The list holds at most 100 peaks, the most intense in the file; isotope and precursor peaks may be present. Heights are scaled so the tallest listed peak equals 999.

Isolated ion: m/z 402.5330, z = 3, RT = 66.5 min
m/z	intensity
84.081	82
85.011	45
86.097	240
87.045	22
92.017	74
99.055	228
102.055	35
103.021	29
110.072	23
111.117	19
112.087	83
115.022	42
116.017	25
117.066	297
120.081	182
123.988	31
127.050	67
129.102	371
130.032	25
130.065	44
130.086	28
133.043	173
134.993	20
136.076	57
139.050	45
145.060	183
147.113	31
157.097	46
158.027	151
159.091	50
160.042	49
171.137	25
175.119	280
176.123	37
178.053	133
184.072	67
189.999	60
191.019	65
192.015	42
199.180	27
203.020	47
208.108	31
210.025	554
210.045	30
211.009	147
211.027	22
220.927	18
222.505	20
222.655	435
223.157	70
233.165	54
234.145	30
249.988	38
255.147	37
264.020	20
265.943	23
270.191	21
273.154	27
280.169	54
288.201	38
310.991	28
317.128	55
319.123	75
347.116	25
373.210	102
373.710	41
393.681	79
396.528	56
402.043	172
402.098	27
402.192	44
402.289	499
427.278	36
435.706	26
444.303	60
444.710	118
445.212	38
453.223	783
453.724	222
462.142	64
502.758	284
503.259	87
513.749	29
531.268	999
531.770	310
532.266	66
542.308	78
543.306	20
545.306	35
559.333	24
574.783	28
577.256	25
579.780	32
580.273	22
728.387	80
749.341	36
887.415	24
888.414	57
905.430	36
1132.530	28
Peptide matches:
1) GSGVC(cam)WDLRR (very strong, 99%)
Mods: carbamidomethylation on C5
Molecular formula: C50H80N18O15S
Theoretical neutral mass: 1204.5771 Da
Mass error: +0.0 ppm
Cleavages seen: 8 of 9
From protein: NADH dehydrogenase [ubiquinone] iron-sulfur protein 2 (NAD7, P93306)
Residues: 226-235
Protein's organism: Arabidopsis thaliana
Order not fixed by the main ion series: L8-R9
Fragment matches: 175.12 = y1+ | 444.30 = y3+ | 222.66 = y3++ | 559.33 = y4+ | 280.17 = y4++ | 373.21 = y5++ | 453.22 = y6++ | 502.76 = y7++ | 531.27 = y8++ | 574.78 = y9++ | 145.06 = b2+ | 427.28 = y3-NH3+ | 542.31 = y4-NH3+ | 728.39 = y5-NH3+ | 888.41 = y6-NH3+ | 444.71 = y6-NH3++ | 127.05 = b2-H2O+ | 184.07 = b3-H2O+ | 117.07 = a2+ | 396.53 = p-H2O+++ | 129.10 = internal-GV-CO | 157.10 = internal-GV | 270.19 = internal-LR | 317.13 = internal-GVC(cam) | 319.12 = internal-C(cam)W-CO | 347.12 = internal-C(cam)W | 462.14 = internal-C(cam)WD | 86.10 = L/I immonium | 112.09 = R-NH3 immonium | 133.04 = C(cam) immonium | 159.09 = W immonium | 176.12 = y1+ isotope | 223.16 = y3++ isotope | 373.71 = y5++ isotope | 445.21 = y6-NH3++ isotope | 453.72 = y6++ isotope | 503.26 = y7++ isotope | 531.77 = y8++ isotope

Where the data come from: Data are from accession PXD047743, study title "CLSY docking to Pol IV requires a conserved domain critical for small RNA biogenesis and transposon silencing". The sample analysed here came from Arabidopsis thaliana. The sample: material: flowers, immunoprecipitated. The proteins had been digested by trypsin. Data acquired on Q Exactive.